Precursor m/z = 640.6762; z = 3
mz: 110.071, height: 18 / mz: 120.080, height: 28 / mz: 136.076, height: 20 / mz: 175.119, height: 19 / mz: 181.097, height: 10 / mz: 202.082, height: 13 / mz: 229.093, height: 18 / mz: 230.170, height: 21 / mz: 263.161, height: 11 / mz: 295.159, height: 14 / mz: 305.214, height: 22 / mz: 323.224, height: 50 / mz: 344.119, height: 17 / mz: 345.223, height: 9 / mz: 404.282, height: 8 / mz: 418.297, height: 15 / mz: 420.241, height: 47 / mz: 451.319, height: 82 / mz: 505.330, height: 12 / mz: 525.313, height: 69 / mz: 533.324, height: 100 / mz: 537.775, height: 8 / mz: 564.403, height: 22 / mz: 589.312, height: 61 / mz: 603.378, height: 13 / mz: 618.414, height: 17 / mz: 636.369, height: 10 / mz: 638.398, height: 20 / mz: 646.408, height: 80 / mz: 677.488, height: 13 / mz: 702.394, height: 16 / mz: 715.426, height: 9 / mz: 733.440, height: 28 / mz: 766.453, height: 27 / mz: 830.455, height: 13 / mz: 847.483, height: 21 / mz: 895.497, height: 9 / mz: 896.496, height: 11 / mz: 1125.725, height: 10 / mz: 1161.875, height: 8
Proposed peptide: [TMTpro]-DLISNNEQLPM[Oxidation]LGR
Assignment confidence: 0.99
Modified residues: a TMTpro tag on the N-terminus and oxidation on M11; Formula: C75[13C]7H139N21[15N]2O27S; Precursor mass error: -2.0 ppm; Intensity explained: 64%; Backbone bonds with an ion: 10 of 13; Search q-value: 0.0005; Protein: HLA class II histocompatibility antigen gamma chain (CD74, P04233); Protein positions: 22-35; Taxon: Homo sapiens; Stretches of unproven order: N6-E7, P10-M11, L12-G13
Fragment assignments:
533.324  b2
646.408  b3
525.313  y5-64
589.312  y5
420.241  b1
733.440  b4
766.453  y7-64
305.214  tag ion
847.483  b5
638.398  y6-64
175.119  y1
229.093  int NN
618.414  a3
702.394  y6
295.159  y5^2
202.082  int SN
830.455  y7
505.330  a2
263.161  y5-64^2
895.497  y8-64
715.426  b4-18
345.223  y3

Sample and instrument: The sample material stems from Homo sapiens. Digestion was done with trypsin. Mass spectrometer Orbitrap Exploris 480, fragmentation HCD.